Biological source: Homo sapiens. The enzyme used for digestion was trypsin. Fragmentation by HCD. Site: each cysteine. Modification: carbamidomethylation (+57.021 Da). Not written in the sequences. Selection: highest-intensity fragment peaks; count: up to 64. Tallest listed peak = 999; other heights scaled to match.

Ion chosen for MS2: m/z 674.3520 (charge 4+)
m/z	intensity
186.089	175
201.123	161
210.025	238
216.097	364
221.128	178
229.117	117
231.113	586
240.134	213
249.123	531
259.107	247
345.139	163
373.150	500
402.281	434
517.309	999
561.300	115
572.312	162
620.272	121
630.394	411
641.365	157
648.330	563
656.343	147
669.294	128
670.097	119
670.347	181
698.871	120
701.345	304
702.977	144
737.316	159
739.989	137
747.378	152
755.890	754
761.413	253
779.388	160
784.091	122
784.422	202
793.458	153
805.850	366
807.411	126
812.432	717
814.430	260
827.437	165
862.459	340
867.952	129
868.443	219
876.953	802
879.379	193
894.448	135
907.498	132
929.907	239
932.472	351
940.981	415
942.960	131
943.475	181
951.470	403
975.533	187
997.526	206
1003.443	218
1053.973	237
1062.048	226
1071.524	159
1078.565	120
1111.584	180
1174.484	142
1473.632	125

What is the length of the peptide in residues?
The peptide is 22 residues long.

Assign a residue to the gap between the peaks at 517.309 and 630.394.
Subtraction gives 113.085, which matches the residue mass of leucine or isoleucine (L/I) (113.084).

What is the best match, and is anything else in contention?
TNEKVELQELNDRFANYIDKVR
Confidence in the match: near certain, 99%
Also possible: none in contention

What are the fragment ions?
y3: 402.28
y4: 517.31
y5: 630.39
y6: 793.46
y7: 907.50
y11^2: 698.87
y12^2: 755.89
y13^2: 812.43
y14^2: 876.95
y15^2: 940.98
y16^2: 997.53
y17^2: 1062.05
y18^2: 1111.58
y19^3: 784.09
b2: 216.10
b3: 345.14
b6: 701.35
b7: 814.43
b9: 1071.52
b15^2: 894.45
b16^2: 951.47
y12-NH3^2: 747.38
y14-H2O^2: 867.95
y14-NH3^2: 868.44
y15-NH3^2: 932.47
b16-NH3^2: 942.96
prec-NH3^4: 670.10
int. AN: 186.09
int. VE-CO: 201.12
int. VE: 229.12
prec-NH3^4 13C: 670.35
y19^3 13C: 784.42

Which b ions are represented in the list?
b2, b3, b6, b7, b9, b15 and b16.

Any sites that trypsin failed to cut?
Number missed: 3, directly after K4, R13 and K20.

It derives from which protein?
Vimentin (VIM, P08670), residues 101 to 122.